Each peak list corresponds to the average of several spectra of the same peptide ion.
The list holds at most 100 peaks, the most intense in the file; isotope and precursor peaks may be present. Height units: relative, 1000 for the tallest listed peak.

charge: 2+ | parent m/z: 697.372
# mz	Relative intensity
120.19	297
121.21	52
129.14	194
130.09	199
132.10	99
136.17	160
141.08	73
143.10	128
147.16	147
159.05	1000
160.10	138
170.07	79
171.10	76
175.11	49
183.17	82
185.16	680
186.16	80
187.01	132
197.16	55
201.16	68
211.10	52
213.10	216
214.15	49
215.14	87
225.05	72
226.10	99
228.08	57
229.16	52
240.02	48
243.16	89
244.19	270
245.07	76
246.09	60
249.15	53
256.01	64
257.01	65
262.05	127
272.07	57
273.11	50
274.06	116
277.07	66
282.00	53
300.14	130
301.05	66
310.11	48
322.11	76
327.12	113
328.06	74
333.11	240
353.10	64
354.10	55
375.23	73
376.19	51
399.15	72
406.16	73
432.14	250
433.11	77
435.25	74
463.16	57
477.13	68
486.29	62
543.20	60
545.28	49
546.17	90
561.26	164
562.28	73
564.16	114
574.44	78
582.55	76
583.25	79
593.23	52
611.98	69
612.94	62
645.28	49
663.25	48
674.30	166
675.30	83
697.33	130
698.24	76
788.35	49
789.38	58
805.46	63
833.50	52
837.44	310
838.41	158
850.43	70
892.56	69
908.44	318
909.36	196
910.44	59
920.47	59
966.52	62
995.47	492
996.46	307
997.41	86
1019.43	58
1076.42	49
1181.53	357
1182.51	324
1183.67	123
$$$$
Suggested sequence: VLWSAYLEVADK
Probability: 0.99
Elemental formula: C66H100N14O19
Calculated mass: 1392.7289 Da
Explained intensity: 56%
Cleavages seen: 10 of 11
Order not fixed by the main ion series: V1-L2
Peak labels: y1 at 147.16, y2 at 262.05, y3 at 333.11, y4 at 432.14, y5 at 561.26, y6 at 674.30, y7 at 837.44, y8 at 908.44, y9 at 995.47, y10 at 1181.53, b2 at 213.10, b3 at 399.15, b4 at 486.29, b7 at 833.50, y1-H2O at 129.14, y1-NH3 at 130.09, y2-H2O at 244.19, y5-H2O at 543.20, a2 at 185.16, a7 at 805.46, imm Y at 136.17, imm W at 159.05, y4 isotope at 433.11, y5 isotope at 562.28, y6 isotope at 675.30, y7 isotope at 838.41, y8 isotope at 909.36, y9 isotope at 996.46, y10 isotope at 1182.51

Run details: Sample origin: Zea mays. The technique used to fragment the peptides was HCD. Fragment m/z values are accurate only to about 0.5.